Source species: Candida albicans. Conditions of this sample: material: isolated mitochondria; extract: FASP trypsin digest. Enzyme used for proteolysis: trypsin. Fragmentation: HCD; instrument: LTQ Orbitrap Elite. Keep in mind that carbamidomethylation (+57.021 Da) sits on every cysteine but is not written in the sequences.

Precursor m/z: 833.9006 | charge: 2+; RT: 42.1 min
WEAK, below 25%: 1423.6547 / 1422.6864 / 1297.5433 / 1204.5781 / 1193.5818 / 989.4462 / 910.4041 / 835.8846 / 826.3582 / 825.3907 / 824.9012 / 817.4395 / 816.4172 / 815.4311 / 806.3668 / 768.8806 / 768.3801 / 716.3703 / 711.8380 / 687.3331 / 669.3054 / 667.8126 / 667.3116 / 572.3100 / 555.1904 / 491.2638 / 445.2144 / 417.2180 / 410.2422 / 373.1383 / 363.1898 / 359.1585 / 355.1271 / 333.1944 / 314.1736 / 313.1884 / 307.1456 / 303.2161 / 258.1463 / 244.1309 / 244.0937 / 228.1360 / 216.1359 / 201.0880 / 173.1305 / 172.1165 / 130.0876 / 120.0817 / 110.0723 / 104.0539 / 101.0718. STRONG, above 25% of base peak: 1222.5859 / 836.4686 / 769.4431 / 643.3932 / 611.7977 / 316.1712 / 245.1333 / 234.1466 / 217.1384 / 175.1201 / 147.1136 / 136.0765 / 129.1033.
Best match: MLAEPSKTEESTESK, 0.99
Modifications: none
Calculated monoisotopic mass: 1665.7767 Da
Mass error: +5.9 ppm
Intensity explained: 52%
Cleavages seen: 8 of 14
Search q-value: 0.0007
Protein's organism: Candida albicans
Precursor neutral mass: 1665.787 Da
Cleavage: one end was not made by the enzyme
Order not shown by the fragments: P5-K7, T8-T12
Fragment assignments:
| m/z | ion |
|---|---|
| 217.1384 | a(2)+ |
| 1222.5859 | y(11)+ |
| 245.1333 | b(2)+ |
| 129.1033 | y(1)-H2O+ |
| 316.1712 | b(3)+ |
| 611.7977 | y(11)++ |
| 234.1466 | y(2)+ |
| 147.1136 | y(1)+ |
| 313.1884 | internal PSK |
| 201.0880 | internal AE |
| 910.4041 | y(8)+ |
| 445.2144 | b(4)+ |
| 130.0876 | y(1)-NH3+ |
| 104.0539 | imm(M) |
| 216.1359 | y(2)-H2O+ |
| 711.8380 | y(13)++ |
| 1204.5781 | y(11)-H2O+ |
| 417.2180 | a(4)+ |
| 768.8806 | y(14)++ iso1 |
| 667.8126 | y(12)-NH3++ |
| 825.3907 | prec-NH3++ |
| 824.9012 | prec-H2O++ |
| 667.3116 | y(12)-H2O++ |
| 363.1898 | y(3)+ |
| 768.3801 | y(14)++ |
| 314.1736 | internal LAE |